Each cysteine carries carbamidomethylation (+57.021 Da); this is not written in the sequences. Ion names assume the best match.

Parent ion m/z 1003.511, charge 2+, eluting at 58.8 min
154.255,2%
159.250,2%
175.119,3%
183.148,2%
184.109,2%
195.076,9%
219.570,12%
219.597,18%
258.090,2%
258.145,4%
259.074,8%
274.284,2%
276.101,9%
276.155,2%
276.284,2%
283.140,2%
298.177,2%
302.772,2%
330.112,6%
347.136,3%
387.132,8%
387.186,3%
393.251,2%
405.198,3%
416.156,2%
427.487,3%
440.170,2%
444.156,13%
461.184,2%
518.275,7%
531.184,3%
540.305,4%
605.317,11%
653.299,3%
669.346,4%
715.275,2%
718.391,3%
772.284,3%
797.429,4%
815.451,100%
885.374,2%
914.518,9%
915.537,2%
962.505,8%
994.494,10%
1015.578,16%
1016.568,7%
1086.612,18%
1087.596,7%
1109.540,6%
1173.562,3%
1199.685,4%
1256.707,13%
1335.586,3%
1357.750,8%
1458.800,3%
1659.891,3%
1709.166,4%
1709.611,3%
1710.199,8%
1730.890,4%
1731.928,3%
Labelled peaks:
276.155  y2
405.198  y3
518.275  y4
605.317  y5
718.391  y6
815.451  y7
914.518  y8
1015.578  y9
1086.612  y10
1199.685  y11
1256.707  y12
1357.750  y13
1458.800  y14
1659.891  y17
276.101  b2
347.136  b3
461.184  b5
1730.890  b18
258.145  y2-H2O
387.186  y3-H2O
797.429  y7-H2O
258.090  b2-H2O
259.074  b2-NH3
283.140  b3-CH4SO
330.112  b3-NH3
387.132  b4-NH3
444.156  b5-NH3
531.184  b6-NH3
1173.562  b13-H2O
994.494  precursor-H2O++
298.177  internal TVP
540.305  internal PLSLE
669.346  internal PLSLEE
Peptide call: QM[Oxidation]AGGSTTGLATVPLSLEEK (0.99)
Elemental formula: C84H144N22O32S | Theoretical neutral mass: 2005.0038 Da | Intensity explained: 70% | Bonds covered: 16 of 19 | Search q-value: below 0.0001 | From protein: Polyadenylate-binding protein 2 (Pabp2, Q7KNF2) | Taxon: Drosophila melanogaster | Order taken from the database: Q1-M2, E19-K20

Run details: Species: Drosophila melanogaster. Cleavage enzyme: trypsin. MS instrument: Q Exactive HF | fragmentation: HCD.